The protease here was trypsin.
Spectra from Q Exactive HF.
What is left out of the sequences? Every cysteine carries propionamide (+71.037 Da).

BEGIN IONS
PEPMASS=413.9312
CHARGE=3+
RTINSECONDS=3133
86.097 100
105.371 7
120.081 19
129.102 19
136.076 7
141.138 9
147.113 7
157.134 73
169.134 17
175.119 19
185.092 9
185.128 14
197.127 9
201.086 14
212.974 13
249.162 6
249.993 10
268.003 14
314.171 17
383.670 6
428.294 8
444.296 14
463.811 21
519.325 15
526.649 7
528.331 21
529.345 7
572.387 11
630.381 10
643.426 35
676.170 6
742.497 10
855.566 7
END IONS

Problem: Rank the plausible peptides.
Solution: ALEALVAKGLVR
Certainty: confident, 99%

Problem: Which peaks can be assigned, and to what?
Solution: [(86.097, "immonium L/I"), (157.134, "a2"), (643.426, "y6"), (528.331, "y10^2"), (463.811, "y9^2"), (175.119, "y1"), (314.171, "b3"), (519.325, "y10-H2O^2"), (185.128, "b2"), (201.086, "internal EA"), (444.296, "y4"), (572.387, "y5"), (742.497, "y7"), (428.294, "y8^2")]